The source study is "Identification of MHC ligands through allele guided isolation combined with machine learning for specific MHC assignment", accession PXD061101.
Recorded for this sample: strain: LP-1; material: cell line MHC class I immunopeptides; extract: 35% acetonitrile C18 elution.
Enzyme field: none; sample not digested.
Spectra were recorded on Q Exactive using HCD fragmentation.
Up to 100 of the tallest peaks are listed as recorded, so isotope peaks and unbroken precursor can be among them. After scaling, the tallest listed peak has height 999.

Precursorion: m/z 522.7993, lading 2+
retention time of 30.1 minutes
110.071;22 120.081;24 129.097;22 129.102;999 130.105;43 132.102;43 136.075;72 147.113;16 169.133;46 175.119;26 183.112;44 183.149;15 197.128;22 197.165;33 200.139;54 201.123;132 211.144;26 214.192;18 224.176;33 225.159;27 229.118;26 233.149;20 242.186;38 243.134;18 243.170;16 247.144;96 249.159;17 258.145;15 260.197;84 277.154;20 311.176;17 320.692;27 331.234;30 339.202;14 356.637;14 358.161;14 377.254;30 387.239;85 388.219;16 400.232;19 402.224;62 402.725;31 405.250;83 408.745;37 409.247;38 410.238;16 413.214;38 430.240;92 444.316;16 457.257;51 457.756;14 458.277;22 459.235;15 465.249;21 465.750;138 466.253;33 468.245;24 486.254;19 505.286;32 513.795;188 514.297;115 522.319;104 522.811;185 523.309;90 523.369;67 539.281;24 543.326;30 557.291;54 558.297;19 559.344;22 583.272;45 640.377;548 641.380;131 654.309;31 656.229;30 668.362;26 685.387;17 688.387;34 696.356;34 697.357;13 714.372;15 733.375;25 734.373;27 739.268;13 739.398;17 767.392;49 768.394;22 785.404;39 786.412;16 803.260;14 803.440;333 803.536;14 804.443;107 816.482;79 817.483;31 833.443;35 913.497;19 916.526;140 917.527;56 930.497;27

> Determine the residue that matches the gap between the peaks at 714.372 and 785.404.
A residue mass of 71.037, that of alanine (A), matches the observed gap of 71.032.

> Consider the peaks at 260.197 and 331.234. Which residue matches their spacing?
Delta = 71.037; match: alanine (A) (residue mass 71.037).

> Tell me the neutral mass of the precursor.
Take the m/z, subtract 1.00728, multiply what remains by 2, and you get 1043.584 Da.

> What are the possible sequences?
- EVKEDIAKL | 99%

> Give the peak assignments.
513.795 is precursor-H2O(2+), 201.123 is a2, 514.297 is precursor-H2O(2+) 13C, 260.197 is y2, 816.482 is y7, 457.257 is b8(2+), 767.392 is b7-H2O, 583.272 is b5-H2O, 132.102 is y1, 785.404 is b7, 409.247 is y7(2+) 13C, 242.186 is y2-H2O, 408.745 is y7(2+), 688.387 is y6, 696.356 is b6-H2O, 817.483 is y7 13C, 331.234 is y3, 229.118 is b2, 468.245 is b4-H2O, 559.344 is y5, 458.277 is y8(2+), 768.394 is b7-H2O 13C, 400.232 is y7-NH3(2+), 486.254 is b4, 913.497 is b8, 243.170 is y2-NH3, 444.316 is y4, 786.412 is b7 13C, 714.372 is b6, 457.756 is b8(2+) 13C, 339.202 is b3-H2O, 358.161 is internal EDI, 697.357 is b6-H2O 13C

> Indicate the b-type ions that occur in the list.
b2, b4, b6, b7 and b8.

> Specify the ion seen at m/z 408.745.
The peak at m/z 408.745 belongs to y7(2+), i.e. the last 7 residues (KEDIAKL), charge 2+.